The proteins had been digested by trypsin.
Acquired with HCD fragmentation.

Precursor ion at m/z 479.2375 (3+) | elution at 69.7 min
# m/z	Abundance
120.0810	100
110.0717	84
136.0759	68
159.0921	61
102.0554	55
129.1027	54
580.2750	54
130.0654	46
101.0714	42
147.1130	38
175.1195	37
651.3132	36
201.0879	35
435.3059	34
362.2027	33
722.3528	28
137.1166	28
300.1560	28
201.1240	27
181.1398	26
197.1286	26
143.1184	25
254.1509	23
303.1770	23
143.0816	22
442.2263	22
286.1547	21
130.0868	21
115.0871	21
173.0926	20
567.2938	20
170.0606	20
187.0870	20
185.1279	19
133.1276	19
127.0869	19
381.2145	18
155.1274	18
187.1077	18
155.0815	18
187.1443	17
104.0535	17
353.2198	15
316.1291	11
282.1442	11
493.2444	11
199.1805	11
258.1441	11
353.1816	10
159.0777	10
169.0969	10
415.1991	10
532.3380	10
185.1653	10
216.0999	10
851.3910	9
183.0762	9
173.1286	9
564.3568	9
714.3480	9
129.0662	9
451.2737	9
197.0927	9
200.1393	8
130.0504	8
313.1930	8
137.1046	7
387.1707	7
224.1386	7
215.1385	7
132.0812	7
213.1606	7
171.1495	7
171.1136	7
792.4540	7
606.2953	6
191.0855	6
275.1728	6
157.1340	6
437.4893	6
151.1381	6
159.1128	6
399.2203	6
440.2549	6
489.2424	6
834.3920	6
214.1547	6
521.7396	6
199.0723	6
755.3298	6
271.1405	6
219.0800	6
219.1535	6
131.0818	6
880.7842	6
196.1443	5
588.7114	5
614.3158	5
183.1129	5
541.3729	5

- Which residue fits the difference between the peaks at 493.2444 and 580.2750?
  Gap of 87.0306 observed, consistent with residue mass 87.0320 for serine (S).

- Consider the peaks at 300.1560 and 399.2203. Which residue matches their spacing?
  The gap comes to 99.0643. The residue that fits is valine (V), residue mass 99.0684.

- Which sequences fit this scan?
  1. EAVVWEAASMSQK, 0.99

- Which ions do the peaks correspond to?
  Imm-Q at 101.0714 | a(1) at 102.0554 | Imm-M at 104.0535 | y(1)-H2O at 129.1027 | y(1)-NH3 at 130.0868 | y(1) at 147.1130 | Imm-W at 159.0921 | a(2) at 173.0926 | b(2)-H2O at 183.0762 | b(2) at 201.0879 | y(2)-NH3 at 258.1441 | y(2) at 275.1728 | b(3)-H2O at 282.1442 | b(3) at 300.1560 | y(3) at 362.2027 | b(4)-H2O at 381.2145 | b(4) at 399.2203 | int(VWE) at 415.1991 | y(4) at 493.2444 | b(5)-H2O at 567.2938 | y(5) at 580.2750 | y(6) at 651.3132 | b(6) at 714.3480 | y(7) at 722.3528 | y(8) at 851.3910

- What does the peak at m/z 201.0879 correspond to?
  Identity of m/z 201.0879: b(2) - the first 2 residues (EA), charge 1+.

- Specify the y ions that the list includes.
  y1, y2, y3, y4, y5, y6, y7 and y8.

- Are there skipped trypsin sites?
  No missed sites.

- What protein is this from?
  Nucleolar protein 6 (NOL6, Q9H6R4), residues 599 to 611.